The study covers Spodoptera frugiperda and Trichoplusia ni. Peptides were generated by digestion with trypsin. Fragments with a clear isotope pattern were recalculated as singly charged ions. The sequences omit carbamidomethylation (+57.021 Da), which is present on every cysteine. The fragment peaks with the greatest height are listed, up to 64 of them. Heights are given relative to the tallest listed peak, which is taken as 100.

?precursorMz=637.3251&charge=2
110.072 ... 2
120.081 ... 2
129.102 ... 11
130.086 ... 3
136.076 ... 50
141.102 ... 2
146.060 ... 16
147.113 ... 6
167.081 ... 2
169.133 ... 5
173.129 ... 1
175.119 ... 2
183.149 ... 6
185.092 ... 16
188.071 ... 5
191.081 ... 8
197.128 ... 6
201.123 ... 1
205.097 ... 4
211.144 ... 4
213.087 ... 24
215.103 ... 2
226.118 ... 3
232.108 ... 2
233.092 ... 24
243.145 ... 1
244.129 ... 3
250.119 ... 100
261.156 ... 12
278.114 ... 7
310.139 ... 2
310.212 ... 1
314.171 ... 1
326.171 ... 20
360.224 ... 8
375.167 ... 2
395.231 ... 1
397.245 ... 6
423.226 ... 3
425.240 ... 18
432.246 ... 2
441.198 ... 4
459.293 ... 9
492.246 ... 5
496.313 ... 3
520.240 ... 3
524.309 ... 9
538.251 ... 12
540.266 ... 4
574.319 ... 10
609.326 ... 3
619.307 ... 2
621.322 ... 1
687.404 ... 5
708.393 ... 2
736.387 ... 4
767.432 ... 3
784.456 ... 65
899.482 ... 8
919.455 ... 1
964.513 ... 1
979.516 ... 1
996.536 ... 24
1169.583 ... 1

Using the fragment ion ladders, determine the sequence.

The precursor is at m/z 637.3251, its charge is 2+, and its neutral mass is 1272.636 Da.

y ions read from the C-terminal end; the starting point is water plus a proton (19.018):
y1 147.113: +128.095 = K
y2 261.156: +114.043 = N
y3 360.224: +99.068 = V
y4 459.293: +99.069 = V
y5 574.319: +115.026 = D
y6 687.404: +113.085 = L/I
y7 784.456: +97.052 = P
y8 899.482: +115.026 = D
y9 996.536: +97.054 = P
Delta mass, final y ion to intact peptide (MH+): 277.11 = maybe N + Y; order not shown

The b ladder begins at 1.007 (a proton) and is read from the N-terminus:
b2 278.114: +277.107 = maybe N + Y; order not shown
b3 375.167: +97.053 = P

Putting the steps together: {277.107}PDPLDVVNK. This is not a full sequence. Mass does not tell L from I, so L stands for either.

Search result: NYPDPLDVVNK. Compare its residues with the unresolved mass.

The gap of 277.107 is NY, calculated 277.106.
Whole peptide: calculated 1272.635 Da, measured 1272.636.

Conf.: very strong
Fragment annotation:
- 129.102: y1-18
- 130.086: y1-17
- 136.076: Imm-Y
- 147.113: y1
- 183.149: int(PL-28)
- 185.092: int(PD-28)
- 211.144: int(PL)
- 213.087: int(PD)
- 215.103: int(DV)
- 243.145: y2-18
- 244.129: y2-17
- 250.119: a2
- 261.156: y2
- 278.114: b2
- 310.139: int(PDP)
- 314.171: int(DVV)
- 326.171: int(DPL)
- 360.224: y3
- 375.167: b3
- 423.226: int(PDPL)
- 425.240: int(PLDV)
- 441.198: int(DPLD)
- 459.293: y4
- 524.309: int(PLDVV)
- 538.251: int(PDPLD)
- 574.319: y5
- 687.404: y6
- 767.432: y7-17
- 784.456: y7
- 899.482: y8
- 979.516: y9-17
- 996.536: y9